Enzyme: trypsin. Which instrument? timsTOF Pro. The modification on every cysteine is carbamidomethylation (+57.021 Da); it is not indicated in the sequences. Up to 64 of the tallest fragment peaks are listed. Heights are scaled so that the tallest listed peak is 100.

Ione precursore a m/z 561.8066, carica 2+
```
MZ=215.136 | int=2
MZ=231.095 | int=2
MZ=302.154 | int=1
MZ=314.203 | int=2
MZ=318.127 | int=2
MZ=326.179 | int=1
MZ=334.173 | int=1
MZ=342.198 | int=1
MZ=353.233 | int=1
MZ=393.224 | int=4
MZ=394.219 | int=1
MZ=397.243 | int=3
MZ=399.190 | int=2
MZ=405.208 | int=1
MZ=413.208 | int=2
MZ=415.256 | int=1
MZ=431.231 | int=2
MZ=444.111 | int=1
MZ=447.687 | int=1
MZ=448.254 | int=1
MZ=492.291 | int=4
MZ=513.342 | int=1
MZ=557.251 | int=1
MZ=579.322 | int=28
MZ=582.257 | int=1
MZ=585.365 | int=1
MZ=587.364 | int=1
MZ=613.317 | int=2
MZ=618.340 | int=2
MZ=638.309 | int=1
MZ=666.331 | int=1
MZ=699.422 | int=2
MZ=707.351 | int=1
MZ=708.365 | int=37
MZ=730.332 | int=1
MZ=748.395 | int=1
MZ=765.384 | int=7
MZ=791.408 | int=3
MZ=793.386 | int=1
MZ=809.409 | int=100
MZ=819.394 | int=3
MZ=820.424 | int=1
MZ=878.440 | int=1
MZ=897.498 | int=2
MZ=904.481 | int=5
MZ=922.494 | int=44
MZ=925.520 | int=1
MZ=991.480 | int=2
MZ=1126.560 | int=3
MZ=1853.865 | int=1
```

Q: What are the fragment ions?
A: y3 +FAR at 393.22 | y4 +V at 492.29 | y5 +S at 579.32 | y6 +E at 708.37 | y7 +T at 809.41 | y7^2 at 405.21 | y8 +I at 922.49 | b3 +SLI at 314.20 | b4 +T at 415.26 | y7-H2O at 791.41 | y8-H2O at 904.48 | b4-H2O at 397.24 | b6-H2O at 613.32 | int IT at 215.14 | int TE at 231.10 | int TES at 318.13 | int SVF at 334.17

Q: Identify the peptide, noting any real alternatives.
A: SLITESVFAR (99%)

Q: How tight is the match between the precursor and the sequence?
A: Theoretical m/z 561.8113; mass error -8.4 ppm.

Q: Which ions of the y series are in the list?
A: y3, y4, y5, y6, y7 and y8.